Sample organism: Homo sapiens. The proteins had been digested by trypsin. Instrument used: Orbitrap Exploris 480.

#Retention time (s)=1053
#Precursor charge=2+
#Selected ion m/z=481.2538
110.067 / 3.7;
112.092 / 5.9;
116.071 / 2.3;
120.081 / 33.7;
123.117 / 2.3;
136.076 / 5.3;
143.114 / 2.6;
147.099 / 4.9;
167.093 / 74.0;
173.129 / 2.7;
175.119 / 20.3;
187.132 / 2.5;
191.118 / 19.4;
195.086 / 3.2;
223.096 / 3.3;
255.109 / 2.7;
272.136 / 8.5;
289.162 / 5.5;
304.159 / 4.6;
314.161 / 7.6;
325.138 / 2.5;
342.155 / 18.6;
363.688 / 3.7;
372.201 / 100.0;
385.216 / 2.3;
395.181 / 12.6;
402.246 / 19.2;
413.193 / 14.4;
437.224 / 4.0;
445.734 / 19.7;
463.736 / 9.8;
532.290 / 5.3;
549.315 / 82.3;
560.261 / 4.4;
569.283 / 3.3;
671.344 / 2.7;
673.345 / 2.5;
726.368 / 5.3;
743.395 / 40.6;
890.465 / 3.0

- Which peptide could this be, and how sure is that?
  1. AFH(cam)FLNR (prob. 0.90)

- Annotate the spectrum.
  372.20 -> y5++, 549.32 -> y4, 743.40 -> y5, 120.08 -> F immonium, 175.12 -> y1, 445.73 -> y6++, 191.12 -> a2, 402.25 -> y3, 342.16 -> internal-FH(cam), 413.19 -> b3, 395.18 -> b3-H2O, 272.14 -> y2-NH3, 314.16 -> internal-FH(cam)-CO, 289.16 -> y2, 726.37 -> y5-NH3, 532.29 -> y4-NH3, 560.26 -> b4, 437.22 -> y6-NH3++, 363.69 -> y5-NH3++, 569.28 -> internal-H(cam)FLN, 890.47 -> y6, 673.35 -> b5, 385.22 -> y3-NH3

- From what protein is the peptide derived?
  Scavenger receptor cysteine-rich domain-containing protein DMBT1 (DMBT1, Q9UGM3), residues 2346 to 2352.

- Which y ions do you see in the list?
  y1, y2, y3, y4, y5 and y6.